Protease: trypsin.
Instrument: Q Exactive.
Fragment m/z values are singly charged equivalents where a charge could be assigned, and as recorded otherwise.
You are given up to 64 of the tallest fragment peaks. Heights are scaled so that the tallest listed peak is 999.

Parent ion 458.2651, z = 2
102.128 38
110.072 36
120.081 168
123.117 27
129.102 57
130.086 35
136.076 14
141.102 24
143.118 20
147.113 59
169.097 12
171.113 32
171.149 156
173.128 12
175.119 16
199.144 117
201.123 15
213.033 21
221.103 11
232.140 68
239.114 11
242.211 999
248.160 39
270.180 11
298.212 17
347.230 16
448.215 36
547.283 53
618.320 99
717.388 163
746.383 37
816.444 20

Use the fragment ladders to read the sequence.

Given a precursor m/z of 458.2651 and a charge of 2+, the neutral mass equals 914.516 Da.

y fragments, read from the C-terminus, starting with one water and one proton (19.018):
y1 175.119: +156.101 = R
y2 232.140: +57.021 = G
y4 448.215: +216.075 = a gap that may be D + T, or E + S (this step gives no order)
y5 547.283: +99.068 = V
y6 618.320: +71.037 = A
y7 717.388: +99.068 = V
What is left from the last y ion to MH+: 198.13 = a mass that would fit V + V

b series read N-terminus first; origin at a proton (1.007):
b2 199.144: +198.137 = a mass that would fit V + V
b3 298.212: +99.068 = V

That gives [198.137 Da]VAV[216.075 Da]GR; these steps do not settle the rest.

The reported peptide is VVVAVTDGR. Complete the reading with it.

The gap of 198.137 is VV, calculated 198.137.
The gap of 216.075 is TD, calculated 216.075.
Calculated mass 914.519 Da; observed 914.516 Da.

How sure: 0.99
Fragment assignments: 171.149 = a2, 175.119 = y1, 199.144 = b2, 232.140 = y2, 270.180 = int. VVA, 298.212 = b3, 448.215 = y4, 547.283 = y5, 618.320 = y6, 717.388 = y7